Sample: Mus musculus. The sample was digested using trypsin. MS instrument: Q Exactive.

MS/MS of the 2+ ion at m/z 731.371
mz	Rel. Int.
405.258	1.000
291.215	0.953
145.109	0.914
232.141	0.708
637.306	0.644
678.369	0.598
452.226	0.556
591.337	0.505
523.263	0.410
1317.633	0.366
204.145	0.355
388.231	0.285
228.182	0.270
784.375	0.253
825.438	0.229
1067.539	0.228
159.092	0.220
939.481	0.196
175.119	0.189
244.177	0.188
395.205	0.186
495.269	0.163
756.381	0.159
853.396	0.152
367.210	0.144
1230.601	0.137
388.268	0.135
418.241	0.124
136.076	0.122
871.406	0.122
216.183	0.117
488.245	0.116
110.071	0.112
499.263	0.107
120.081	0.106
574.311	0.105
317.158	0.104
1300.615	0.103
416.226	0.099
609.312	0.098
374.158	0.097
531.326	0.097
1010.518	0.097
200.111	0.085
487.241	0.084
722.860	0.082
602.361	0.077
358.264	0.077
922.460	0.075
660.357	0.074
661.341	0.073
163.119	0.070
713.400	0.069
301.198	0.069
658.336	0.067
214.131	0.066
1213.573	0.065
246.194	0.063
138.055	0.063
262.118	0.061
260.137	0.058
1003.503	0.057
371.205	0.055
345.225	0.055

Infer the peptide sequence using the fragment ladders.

Precursor neutral mass is 1460.727 Da (m/z 731.371, charge state 2+).

For the y series, read from the C-terminus and start from water plus a proton (19.018):
y1 291.215: +272.197 = K(+144.10)
y2 405.258: +114.043 = N
y3 591.337: +186.079 = W
y4 678.369: +87.032 = S
y5 825.438: +147.069 = F
y6 939.481: +114.043 = N
y7 1010.518: +71.037 = A
y8 1067.539: +57.021 = G
y9 1230.601: +163.062 = Y
Step from the final y ion to the whole peptide (MH+): 231.13 = S with the terminal +144.10

b-ion series, N-terminus onward, starting at 1.007 (a proton):
b1 232.141: +231.134 = S with the terminal +144.10
b2 395.205: +163.064 = Y
b3 452.226: +57.021 = G
b4 523.263: +71.037 = A
b5 637.306: +114.043 = N
b6 784.375: +147.069 = F
b7 871.406: +87.031 = S
From the final b ion to the whole peptide (MH+ minus water): 572.32 = residues left unassigned

We match the spectrum to [+144.1021]-SYGANFSWNK[+144.1021], calculated mass 1460.729 Da.

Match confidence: 0.99
Fragment matches: imm(F) = 120.081, imm(Y) = 136.076, tag ion = 145.109, imm(W) = 159.092, a1 = 204.145, b1 = 232.141, internal NF = 262.118, y1 = 291.215, a2 = 367.210, y2-17 = 388.231, b2 = 395.205, y2 = 405.258, b3 = 452.226, a4 = 495.269, b4 = 523.263, y3-17 = 574.311, y3 = 591.337, a5 = 609.312, b5 = 637.306, y4-18 = 660.357, y4-17 = 661.341, y4 = 678.369, p-17(2+) = 722.860, a6 = 756.381, b6 = 784.375, y5 = 825.438, b7-18 = 853.396, b7 = 871.406, y6-17 = 922.460, y6 = 939.481, y7 = 1010.518, y8 = 1067.539, y9-17 = 1213.573, y9 = 1230.601